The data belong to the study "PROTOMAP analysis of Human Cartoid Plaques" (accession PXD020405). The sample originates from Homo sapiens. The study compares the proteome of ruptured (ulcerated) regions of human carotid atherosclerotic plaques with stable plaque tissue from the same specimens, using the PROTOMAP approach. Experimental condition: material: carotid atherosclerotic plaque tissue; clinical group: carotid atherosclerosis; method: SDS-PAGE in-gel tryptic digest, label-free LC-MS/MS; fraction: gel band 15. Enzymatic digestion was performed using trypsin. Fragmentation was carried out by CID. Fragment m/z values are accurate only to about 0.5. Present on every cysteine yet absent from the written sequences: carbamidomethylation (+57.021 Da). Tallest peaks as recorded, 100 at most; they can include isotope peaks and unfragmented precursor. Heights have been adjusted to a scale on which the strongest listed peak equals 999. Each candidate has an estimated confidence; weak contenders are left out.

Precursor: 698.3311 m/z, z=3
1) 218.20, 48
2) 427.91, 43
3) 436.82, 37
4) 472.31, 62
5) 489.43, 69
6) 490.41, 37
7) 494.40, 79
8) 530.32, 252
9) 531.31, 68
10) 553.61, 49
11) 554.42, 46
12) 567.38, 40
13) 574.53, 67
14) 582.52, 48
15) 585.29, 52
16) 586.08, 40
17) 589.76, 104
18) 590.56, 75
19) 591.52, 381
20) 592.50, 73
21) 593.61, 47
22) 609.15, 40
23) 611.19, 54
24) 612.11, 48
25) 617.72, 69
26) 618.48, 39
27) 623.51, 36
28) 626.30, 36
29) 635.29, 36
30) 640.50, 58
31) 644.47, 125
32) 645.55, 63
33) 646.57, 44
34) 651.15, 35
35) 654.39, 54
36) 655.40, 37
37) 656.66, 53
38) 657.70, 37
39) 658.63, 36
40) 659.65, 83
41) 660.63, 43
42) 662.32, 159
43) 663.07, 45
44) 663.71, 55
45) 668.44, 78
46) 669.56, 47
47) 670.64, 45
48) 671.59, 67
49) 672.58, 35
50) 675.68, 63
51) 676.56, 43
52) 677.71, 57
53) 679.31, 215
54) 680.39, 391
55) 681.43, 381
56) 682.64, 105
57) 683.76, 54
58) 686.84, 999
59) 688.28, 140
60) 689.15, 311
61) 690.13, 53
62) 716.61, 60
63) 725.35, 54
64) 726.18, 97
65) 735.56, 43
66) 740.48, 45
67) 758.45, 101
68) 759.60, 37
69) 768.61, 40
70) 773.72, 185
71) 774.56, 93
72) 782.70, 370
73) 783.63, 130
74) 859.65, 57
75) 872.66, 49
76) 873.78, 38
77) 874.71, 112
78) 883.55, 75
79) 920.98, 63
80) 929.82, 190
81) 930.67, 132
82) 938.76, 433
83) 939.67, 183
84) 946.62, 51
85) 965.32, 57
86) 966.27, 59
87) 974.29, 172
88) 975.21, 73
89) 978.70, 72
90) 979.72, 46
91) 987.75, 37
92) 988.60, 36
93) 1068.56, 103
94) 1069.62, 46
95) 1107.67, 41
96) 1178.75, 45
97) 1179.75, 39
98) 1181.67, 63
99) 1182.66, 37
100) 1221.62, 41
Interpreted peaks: y2 218.20, y5 530.32, y5 13C 531.31, y6 644.47, y6 13C 645.55, b11-H2O²⁺ 659.65, y7-H2O 740.48, y7 758.45, y7 13C 759.60, b13-H2O²⁺ or b6 773.72, b13²⁺ 782.70, y8 859.65, b7 872.66, b15²⁺ 874.71, b16-H2O²⁺ 929.82, b16²⁺ 938.76, y9 946.62, b17²⁺ 974.29, b8 987.75, y11 1221.62
Rank 1: CRE[Methyl]ILSVDCSTNNPSQAK
Certainty: about even
Other contenders: CR[Methyl]EILSVDCSTNNPSQAK, less likely
The peaks do not settle the modification site.
Protein: Clusterin (CLU, P10909); Position in protein: 305-322; Observed mass: 2091.971 Da